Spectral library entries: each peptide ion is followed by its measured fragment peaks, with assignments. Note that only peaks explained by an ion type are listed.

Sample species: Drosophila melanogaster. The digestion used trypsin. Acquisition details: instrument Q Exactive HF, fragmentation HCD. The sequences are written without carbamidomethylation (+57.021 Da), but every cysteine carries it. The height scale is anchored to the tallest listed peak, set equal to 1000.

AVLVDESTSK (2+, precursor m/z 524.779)
peak_mz:86.097 h:1000 assignment:immonium L/I; peak_mz:143.118 h:796 assignment:a2; peak_mz:666.292 h:457 assignment:y6
peak_mz:171.113 h:386 assignment:b2; peak_mz:765.358 h:346 assignment:y7; peak_mz:878.448 h:292 assignment:y8
peak_mz:185.164 h:277 assignment:int. VL-CO; peak_mz:551.264 h:136 assignment:y5; peak_mz:284.196 h:123 assignment:b3
peak_mz:129.102 h:114 assignment:y1-H2O; peak_mz:422.224 h:97 assignment:y4; peak_mz:147.112 h:83 assignment:y1
peak_mz:335.191 h:80 assignment:y3; peak_mz:234.143 h:75 assignment:y2; peak_mz:213.159 h:71 assignment:int. VL
peak_mz:84.081 h:43 assignment:immonium K-NH3; peak_mz:245.076 h:31 assignment:int. DE; peak_mz:130.086 h:27 assignment:y1-NH3
peak_mz:328.187 h:24 assignment:int. LVD
Est. probability: 0.99

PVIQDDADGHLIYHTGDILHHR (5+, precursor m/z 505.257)
peak_mz:197.129 h:1000 assignment:b2; peak_mz:175.119 h:867 assignment:y1; peak_mz:948.513 h:720 assignment:y8
peak_mz:449.238 h:715 assignment:y3; peak_mz:312.178 h:666 assignment:y2; peak_mz:847.455 h:645 assignment:y7
peak_mz:562.322 h:414 assignment:y4; peak_mz:675.399 h:397 assignment:y5; peak_mz:543.283 h:391 assignment:y9++
peak_mz:244.092 h:388 assignment:int. QD; peak_mz:474.754 h:328 assignment:y8++; peak_mz:225.122 h:297 assignment:y3++
peak_mz:668.323 h:286 assignment:b6; peak_mz:195.087 h:281 assignment:int. GH; peak_mz:301.128 h:253 assignment:int. YH
peak_mz:737.899 h:236 assignment:y12++; peak_mz:251.150 h:228 assignment:int. HL; peak_mz:387.185 h:220 assignment:int. TGDI
peak_mz:1248.630 h:218 assignment:y10; peak_mz:275.126 h:143 assignment:int. HH; peak_mz:516.231 h:139 assignment:b10-NH3++
peak_mz:728.893 h:138 assignment:y12-H2O++; peak_mz:242.150 h:129 assignment:int. IQ; peak_mz:681.364 h:128 assignment:y11++
peak_mz:524.740 h:120 assignment:b10++; peak_mz:231.060 h:120 assignment:int. DD; peak_mz:308.171 h:119 assignment:int. GHL
peak_mz:310.213 h:116 assignment:b3
Est. probability: 0.99